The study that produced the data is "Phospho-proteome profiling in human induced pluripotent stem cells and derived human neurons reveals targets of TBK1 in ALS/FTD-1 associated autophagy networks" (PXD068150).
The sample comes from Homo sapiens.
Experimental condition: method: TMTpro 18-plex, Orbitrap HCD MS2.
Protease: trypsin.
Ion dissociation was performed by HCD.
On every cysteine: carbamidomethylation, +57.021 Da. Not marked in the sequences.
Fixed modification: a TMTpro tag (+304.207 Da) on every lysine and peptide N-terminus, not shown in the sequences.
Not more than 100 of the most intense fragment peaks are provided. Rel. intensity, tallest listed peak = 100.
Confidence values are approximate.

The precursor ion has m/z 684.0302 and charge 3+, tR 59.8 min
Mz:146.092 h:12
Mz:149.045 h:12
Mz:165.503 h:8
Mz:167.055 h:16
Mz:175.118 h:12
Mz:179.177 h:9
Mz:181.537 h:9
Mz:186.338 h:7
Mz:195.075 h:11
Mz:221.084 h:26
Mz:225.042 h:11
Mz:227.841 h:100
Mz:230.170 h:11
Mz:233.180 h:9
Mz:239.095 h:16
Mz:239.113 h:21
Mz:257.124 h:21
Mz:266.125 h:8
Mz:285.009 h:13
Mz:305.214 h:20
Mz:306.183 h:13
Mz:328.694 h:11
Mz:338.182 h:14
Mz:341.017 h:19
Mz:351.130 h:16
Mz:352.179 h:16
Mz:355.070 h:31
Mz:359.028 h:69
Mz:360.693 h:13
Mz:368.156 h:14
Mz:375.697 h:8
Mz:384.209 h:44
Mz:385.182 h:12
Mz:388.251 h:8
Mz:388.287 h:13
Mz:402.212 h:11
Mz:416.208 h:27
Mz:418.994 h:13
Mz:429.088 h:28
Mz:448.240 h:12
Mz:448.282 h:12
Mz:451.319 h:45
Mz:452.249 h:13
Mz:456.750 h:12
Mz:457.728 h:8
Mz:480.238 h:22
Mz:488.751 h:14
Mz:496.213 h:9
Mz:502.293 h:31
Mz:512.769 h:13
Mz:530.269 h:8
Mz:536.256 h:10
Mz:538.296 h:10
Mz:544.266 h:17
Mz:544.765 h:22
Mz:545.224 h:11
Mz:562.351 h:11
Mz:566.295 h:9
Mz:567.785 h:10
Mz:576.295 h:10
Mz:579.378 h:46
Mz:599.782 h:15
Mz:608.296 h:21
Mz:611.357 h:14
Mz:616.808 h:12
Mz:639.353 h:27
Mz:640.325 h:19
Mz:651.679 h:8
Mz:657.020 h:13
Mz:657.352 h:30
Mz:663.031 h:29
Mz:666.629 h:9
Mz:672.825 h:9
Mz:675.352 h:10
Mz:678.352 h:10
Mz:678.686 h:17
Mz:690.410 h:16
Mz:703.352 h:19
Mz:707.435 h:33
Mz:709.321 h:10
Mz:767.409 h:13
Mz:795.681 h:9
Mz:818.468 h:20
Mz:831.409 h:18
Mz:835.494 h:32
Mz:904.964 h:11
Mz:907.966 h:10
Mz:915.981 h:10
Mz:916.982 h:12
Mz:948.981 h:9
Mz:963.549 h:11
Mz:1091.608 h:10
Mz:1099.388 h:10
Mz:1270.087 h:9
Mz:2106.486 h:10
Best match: M[Oxidation]NHQQQQQQQK - almost certain
Mods: oxidation on M1 | Mass error: +0.8 ppm | Intensity explained: 36% | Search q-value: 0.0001 | Protein match: Ubiquitin carboxyl-terminal hydrolase 7 (USP7, Q93009) | Organism: Homo sapiens | Precursor neutral mass: 2049.069 Da
Peak identities:
| m/z | ion |
|---|---|
| 305.21 | cleaved tag |
| 352.18 | b3++ |
| 385.18 | int(QQQ) |
| 416.21 | b4++ |
| 451.32 | y1 |
| 452.25 | b1 |
| 480.24 | b5++ |
| 502.29 | b2-CH4SO |
| 538.30 | a2 |
| 544.27 | b6++ |
| 544.77 | b6++ M+1 |
| 562.35 | y2-NH3 |
| 566.30 | b2 |
| 579.38 | y2 |
| 599.78 | b7-NH3++ |
| 608.30 | b7++ |
| 639.35 | b3-CH4SO |
| 675.35 | a3 |
| 678.35 | parent-NH3+++ |
| 678.69 | parent-NH3+++ M+1 |
| 690.41 | y3-NH3 |
| 703.35 | b3 |
| 707.44 | y3 |
| 767.41 | b4-CH4SO |
| 818.47 | y4-NH3 |
| 831.41 | b4 |
| 835.49 | y4 |
| 963.55 | y5 |
| 1091.61 | y6 |